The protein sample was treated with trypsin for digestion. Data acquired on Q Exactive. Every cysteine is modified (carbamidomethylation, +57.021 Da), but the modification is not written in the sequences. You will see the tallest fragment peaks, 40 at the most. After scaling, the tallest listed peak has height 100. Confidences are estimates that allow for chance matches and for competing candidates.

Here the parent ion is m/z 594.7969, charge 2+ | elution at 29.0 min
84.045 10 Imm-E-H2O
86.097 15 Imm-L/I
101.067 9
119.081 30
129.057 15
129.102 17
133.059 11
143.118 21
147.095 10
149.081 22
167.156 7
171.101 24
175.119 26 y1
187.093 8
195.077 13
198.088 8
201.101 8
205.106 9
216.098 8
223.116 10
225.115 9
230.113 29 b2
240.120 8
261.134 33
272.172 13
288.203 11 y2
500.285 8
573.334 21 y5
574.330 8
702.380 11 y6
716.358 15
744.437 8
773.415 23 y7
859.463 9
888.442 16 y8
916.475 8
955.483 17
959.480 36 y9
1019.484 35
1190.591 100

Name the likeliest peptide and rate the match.
TQADAEGVEIR
ID confidence: confident

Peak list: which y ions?
y1, y2, y5, y6, y7, y8 and y9.